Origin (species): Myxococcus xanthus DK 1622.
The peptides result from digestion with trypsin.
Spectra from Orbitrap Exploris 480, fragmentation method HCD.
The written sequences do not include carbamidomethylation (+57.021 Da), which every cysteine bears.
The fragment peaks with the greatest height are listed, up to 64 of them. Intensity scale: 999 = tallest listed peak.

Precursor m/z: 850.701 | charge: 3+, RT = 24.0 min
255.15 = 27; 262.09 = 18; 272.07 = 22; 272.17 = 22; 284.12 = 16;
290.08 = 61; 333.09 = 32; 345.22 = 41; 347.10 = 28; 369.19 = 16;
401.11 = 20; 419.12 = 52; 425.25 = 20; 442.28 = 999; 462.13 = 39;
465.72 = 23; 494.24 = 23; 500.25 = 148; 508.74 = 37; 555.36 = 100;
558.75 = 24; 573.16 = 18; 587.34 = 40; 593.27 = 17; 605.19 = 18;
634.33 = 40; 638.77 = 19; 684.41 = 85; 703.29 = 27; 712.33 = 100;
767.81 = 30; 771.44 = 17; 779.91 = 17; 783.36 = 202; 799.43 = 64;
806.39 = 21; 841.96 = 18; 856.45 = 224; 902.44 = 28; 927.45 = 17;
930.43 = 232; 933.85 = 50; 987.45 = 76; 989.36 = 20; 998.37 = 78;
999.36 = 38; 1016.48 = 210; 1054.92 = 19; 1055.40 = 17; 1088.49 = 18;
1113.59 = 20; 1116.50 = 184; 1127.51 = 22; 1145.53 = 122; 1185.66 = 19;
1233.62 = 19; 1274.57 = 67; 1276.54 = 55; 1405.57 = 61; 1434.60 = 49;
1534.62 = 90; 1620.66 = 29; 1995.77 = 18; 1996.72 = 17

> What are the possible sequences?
{"LRDDPDAFGECEECGDEIPLGR": "99%"}

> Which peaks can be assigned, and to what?
ion	m/z
int EC-CO	262.09
int EC-H2O	272.07
int PDA	284.12
int EC	290.08
int CGD	333.09
y_3	345.22
int GEC	347.10
int ECE-H2O	401.11
int ECE	419.12
y_4-NH3	425.25
y_4	442.28
int ECGD	462.13
b_8 2+	465.72
b_4	500.25
y_9 2+	508.74
y_5	555.36
b_10 2+	558.75
b_11 2+	638.77
y_6	684.41
b_12 2+	703.29
b_6	712.33
b_13 2+	767.81
b_7	783.36
y_7	799.43
y_8	856.45
b_8	930.43
b_16 2+	933.85
b_9	987.45
b_17-H2O 2+	989.36
b_17 2+	998.37
y_9	1016.48
b_18 2+	1054.92
b_10	1116.50
y_10-H2O	1127.51
y_10	1145.53
y_11	1274.57
b_11	1276.54
b_12	1405.57
y_12	1434.60
b_13	1534.62
y_14	1620.66

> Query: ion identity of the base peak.
Ion: y_4. m/z: 442.28. Corresponds to the last 4 residues (PLGR), charge 1+.

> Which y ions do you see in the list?
y3, y4, y5, y6, y7, y8, y9, y10, y11, y12 and y14.

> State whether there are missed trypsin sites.
The chain stayed uncut after R2, which makes 1.